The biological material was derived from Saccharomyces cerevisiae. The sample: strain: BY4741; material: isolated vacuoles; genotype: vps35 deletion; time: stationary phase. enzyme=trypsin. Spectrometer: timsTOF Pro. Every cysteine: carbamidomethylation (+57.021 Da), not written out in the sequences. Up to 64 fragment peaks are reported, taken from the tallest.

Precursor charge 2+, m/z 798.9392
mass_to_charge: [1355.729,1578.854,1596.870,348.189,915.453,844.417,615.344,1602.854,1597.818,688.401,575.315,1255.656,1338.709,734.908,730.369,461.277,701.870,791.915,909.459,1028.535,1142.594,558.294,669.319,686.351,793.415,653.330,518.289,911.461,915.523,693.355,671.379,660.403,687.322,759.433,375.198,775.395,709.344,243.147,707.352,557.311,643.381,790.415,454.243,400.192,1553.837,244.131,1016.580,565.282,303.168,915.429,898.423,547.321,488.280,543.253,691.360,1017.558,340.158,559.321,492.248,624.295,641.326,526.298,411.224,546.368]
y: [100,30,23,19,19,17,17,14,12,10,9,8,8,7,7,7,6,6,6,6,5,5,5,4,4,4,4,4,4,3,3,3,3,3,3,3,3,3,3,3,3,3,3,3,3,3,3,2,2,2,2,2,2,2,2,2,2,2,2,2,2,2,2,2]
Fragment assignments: 915.52 (y7); 1016.58 (y8 +T); 1355.73 (y12); 734.91 (y13(2+) +L); 1338.71 (y12-NH3); 492.25 (b5-H2O); 790.42 (precursor-NH3(2+)); 1596.87 (precursor); 543.25 (int LDWQ)
Best candidate: QLPGNATLDWQLIK (confidence 90%)
Calculated mass: 1595.8671 Da
Bond coverage: 4 of 13
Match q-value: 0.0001
Residues whose order the peaks leave open: P3-A6, L8-K14